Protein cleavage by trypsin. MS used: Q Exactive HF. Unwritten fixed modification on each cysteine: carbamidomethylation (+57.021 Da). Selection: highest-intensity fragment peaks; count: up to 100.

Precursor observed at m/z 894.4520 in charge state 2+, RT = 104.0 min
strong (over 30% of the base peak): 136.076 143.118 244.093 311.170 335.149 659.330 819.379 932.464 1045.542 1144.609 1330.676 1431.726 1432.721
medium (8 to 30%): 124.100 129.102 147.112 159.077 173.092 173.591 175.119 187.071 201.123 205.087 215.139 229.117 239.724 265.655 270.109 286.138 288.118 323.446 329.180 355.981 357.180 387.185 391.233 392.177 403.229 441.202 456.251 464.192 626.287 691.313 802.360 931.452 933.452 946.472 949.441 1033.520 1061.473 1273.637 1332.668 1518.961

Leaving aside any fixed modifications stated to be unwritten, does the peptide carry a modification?
No modification to report.

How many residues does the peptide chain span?
16 residues.

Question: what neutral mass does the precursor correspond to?
It is 1786.889 Da, since (m/z − 1.00728) × 2 gives that value.

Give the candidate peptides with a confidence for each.
ADGITGEVLLQNLECR
Est. probability: 99%
Alternatives: none close

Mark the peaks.
a2 (159.08), y1 (175.12), b2 (187.07), int EV-CO (201.12), int IT (215.14), int EV (229.12), b3 (244.09), int TGE-H2O (270.11), int DGI (286.14), int TGE (288.12), a4 (329.18), y2 (335.15), b4 (357.18), int DGIT (387.19), y3 (464.19), b7-H2O (626.29), y5 (691.31), y6-NH3 (802.36), y6 (819.38), y7 (932.46), y7 M+1 (933.45), y8 (1045.54), y9 (1144.61), y10 (1273.64), y11 (1330.68), y12 (1431.73), y12 M+1 (1432.72)

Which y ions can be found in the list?
y1, y2, y3, y5, y6, y7, y8, y9, y10, y11 and y12.

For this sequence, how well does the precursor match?
Calc. m/z 894.4515, error +0.6 ppm.

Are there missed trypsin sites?
None.

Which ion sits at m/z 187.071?
m/z 187.071 corresponds to b2, i.e. the first 2 residues (AD), charge 1+.